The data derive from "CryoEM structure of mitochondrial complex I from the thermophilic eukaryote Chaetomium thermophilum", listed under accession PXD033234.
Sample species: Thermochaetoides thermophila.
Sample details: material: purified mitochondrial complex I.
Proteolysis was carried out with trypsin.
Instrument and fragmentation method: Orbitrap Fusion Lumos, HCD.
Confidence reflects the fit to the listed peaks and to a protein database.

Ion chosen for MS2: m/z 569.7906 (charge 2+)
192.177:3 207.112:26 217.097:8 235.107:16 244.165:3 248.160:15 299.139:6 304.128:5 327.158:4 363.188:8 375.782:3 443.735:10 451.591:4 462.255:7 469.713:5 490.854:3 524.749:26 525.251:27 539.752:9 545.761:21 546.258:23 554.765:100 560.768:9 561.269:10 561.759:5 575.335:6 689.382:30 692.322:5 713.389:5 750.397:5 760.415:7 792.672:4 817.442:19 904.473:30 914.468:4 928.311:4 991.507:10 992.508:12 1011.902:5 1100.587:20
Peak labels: 248.160 = y2, 363.188 = y3, 462.255 = y4, 575.335 = y5, 689.382 = y7, 760.415 = y8, 817.442 = y9, 904.473 = y10, 991.507 = y11, 235.107 = b2, 443.735 = y10-H2O²⁺, 217.097 = b2-H2O, 304.128 = b3-H2O, 207.112 = a2
Peptide candidates: {"FSSGAGGIVDTK": "99%"}
Modified residues: none | Monoisotopic mass: 1137.5666 Da | Precursor error: +0.0 ppm | Cleavages seen: 9 of 11 | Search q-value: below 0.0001 | Protein match: Sugar phosphate transporter domain-containing protein (CTHT_0006270, G0RYD2) | Location: 551-562 | Organism: Chaetomium thermophilum | Neutral mass: 1137.567 Da | Residues whose order the peaks leave open: T11-K12